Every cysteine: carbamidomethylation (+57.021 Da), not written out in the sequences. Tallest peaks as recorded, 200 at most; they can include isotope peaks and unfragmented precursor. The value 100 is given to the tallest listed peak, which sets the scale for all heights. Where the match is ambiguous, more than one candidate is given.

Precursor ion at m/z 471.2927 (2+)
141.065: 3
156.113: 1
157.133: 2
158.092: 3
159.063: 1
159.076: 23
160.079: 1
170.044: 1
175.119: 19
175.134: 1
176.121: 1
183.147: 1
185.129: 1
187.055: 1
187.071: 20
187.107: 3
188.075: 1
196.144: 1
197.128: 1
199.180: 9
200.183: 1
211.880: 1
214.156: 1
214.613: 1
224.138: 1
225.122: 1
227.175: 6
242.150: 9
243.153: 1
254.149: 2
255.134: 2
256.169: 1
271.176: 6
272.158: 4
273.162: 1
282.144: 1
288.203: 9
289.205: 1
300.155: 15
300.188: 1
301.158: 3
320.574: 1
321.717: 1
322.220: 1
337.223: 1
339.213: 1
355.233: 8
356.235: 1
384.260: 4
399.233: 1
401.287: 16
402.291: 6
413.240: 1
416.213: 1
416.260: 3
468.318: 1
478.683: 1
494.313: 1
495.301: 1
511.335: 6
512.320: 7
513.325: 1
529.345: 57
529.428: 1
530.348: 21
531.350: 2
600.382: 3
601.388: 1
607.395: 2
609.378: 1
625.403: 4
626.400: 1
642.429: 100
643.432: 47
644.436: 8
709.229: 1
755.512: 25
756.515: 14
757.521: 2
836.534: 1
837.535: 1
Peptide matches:
1. DAILQLLR | almost certain, 99%
Elemental formula: C42H76N12O12
Calculated monoisotopic mass: 940.5706 Da
Matched intensity: 93%
Bond coverage: 6 of 7
Protein match: branched-chain-amino-acid transaminase (B9G79_13015, A0A1Z3NAC8)
Measured neutral mass: 940.571 Da
Stretches of unproven order: D1-A2
Fragment matches: int AI-CO (157.133) | y1-NH3 (158.092) | a2 (159.076) | a2 iso1 (160.079) | y1 (175.119) | y1 iso1 (176.121) | int AI (185.129) | b2 (187.071) | b2 iso1 (188.075) | int IL-CO (199.180) | int IL-CO iso1 (200.183) | int LQ-CO (214.156) | int IL (227.175) | int LQ (242.150) | int LQ iso1 (243.153) | y2-NH3 (271.176) | a3 (272.158) | a3 iso1 (273.162) | b3-H2O (282.144) | y2 (288.203) | y2 iso1 (289.205) | b3 (300.155) | b3 iso1 (301.158) | y5++ (321.717) | y5++ iso1 (322.220) | int ILQ (355.233) | int ILQ iso1 (356.235) | y3-NH3 (384.260) | y3 (401.287) | y3 iso1 (402.291) | b4 (413.240) | int ILQL (468.318) | y4-H2O (511.335) | y4-NH3 (512.320) | y4-NH3 iso1 (513.325) | y4 (529.345) | y4 iso1 (530.348) | y4 iso2 (531.350) | y5-NH3 (625.403) | y5-NH3 iso1 (626.400) | y5 (642.429) | y5 iso1 (643.432) | y5 iso2 (644.436) | y6 (755.512) | y6 iso1 (756.515) | y6 iso2 (757.521)

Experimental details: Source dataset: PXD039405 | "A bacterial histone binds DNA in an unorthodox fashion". Digestion enzyme: trypsin. The fragmentation method was HCD.